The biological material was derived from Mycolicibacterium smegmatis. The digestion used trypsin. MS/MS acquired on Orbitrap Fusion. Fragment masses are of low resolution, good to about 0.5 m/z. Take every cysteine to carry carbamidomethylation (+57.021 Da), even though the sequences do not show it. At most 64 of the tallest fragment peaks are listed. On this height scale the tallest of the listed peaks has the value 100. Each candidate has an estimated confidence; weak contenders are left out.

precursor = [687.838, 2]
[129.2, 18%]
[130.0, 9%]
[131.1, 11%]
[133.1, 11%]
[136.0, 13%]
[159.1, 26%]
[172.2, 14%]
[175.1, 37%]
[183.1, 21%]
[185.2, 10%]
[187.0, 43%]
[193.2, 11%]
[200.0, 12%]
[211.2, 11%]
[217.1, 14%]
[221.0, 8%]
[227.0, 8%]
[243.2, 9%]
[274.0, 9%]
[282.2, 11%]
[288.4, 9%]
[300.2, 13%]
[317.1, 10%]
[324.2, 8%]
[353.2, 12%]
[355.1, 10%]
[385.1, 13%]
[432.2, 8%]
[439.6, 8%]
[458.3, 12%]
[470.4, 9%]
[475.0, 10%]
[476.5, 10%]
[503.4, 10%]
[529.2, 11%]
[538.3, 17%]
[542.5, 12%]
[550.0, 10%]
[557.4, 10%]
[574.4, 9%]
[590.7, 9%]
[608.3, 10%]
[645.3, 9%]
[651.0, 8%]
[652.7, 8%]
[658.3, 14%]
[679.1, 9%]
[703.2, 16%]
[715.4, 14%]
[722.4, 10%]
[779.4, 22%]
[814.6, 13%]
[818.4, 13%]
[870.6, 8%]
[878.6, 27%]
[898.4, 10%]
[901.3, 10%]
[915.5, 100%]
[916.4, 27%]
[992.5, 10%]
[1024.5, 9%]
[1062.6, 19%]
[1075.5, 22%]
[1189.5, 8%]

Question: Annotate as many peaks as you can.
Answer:
y1	175.1
y4	503.4
y5	574.4
y7	818.4
y8	915.5
y8++	458.3
y9	1075.5
y9++	538.3
b2	187.0
b3	300.2
b5	557.4
y8-NH3	898.4
b3-H2O	282.2
a2	159.1
a4	432.2
prec-H2O++	679.1
y8 isotope	916.4

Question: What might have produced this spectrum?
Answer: SVLCPDEASLQR (confident, 99%)